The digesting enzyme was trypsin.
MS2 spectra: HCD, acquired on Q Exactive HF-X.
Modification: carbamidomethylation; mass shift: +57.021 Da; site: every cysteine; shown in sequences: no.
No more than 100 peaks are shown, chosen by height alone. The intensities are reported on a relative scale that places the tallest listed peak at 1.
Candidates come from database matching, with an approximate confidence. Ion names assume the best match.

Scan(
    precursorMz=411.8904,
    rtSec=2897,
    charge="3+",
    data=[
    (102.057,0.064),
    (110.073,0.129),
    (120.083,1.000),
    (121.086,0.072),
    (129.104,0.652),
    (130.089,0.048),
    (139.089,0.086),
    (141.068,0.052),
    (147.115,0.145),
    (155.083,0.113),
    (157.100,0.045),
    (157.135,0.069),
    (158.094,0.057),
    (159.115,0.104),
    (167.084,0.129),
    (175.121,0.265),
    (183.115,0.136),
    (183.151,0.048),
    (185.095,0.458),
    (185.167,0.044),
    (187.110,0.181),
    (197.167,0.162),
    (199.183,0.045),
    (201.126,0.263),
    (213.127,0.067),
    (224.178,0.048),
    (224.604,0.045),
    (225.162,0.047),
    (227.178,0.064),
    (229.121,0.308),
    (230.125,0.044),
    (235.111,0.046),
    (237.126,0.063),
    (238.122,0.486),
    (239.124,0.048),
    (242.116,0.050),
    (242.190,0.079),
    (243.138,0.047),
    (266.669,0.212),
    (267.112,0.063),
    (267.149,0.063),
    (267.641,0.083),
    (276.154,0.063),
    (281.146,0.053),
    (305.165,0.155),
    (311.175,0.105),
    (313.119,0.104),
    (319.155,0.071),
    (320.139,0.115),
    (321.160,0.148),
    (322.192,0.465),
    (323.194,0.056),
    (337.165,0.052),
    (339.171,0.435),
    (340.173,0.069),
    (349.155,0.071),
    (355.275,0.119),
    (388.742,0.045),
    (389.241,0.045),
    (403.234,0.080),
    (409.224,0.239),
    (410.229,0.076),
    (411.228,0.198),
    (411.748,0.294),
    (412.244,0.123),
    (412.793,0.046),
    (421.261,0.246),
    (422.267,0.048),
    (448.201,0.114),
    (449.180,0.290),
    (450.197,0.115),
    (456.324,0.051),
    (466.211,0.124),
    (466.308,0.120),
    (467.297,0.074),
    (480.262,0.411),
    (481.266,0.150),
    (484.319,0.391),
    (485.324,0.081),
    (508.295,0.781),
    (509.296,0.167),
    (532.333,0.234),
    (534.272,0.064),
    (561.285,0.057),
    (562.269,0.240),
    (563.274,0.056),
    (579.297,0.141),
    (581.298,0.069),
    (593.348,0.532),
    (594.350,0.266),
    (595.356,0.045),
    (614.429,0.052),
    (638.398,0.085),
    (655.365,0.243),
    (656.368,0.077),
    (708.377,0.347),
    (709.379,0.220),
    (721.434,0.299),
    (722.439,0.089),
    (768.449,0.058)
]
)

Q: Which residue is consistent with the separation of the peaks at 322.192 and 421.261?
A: Difference 99.069, in line with valine (V) (residue mass 99.068).

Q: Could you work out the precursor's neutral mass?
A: By the relation M = (m/z − 1.00728) × 3, M is 1232.649 Da.

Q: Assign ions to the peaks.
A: {"175.121": "y1", "322.192": "y2", "421.261": "y3", "508.295": "y4", "655.365": "y5", "768.449": "y6", "337.165": "b3", "466.211": "b4", "579.297": "b5", "158.094": "y1-NH3", "305.165": "y2-NH3", "319.155": "b3-H2O", "320.139": "b3-NH3", "448.201": "b4-H2O", "449.180": "b4-NH3", "224.604": "b4-H2O++", "561.285": "b5-H2O", "562.269": "b5-NH3", "281.146": "b5-H2O++", "102.057": "immonium E", "110.073": "immonium H", "120.083": "immonium F", "121.086": "immonium F isotope", "323.194": "y2 isotope", "422.267": "y3 isotope", "509.296": "y4 isotope", "563.274": "b5-NH3 isotope", "656.368": "y5 isotope"}

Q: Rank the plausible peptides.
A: QAHELFSVFR 99%
Apparently also in the isolation window: LDLASFR, charge 2, m/z 411.24; its peaks: b2 229.121, y3 409.224, y4 480.262, y5 593.348, y6 708.377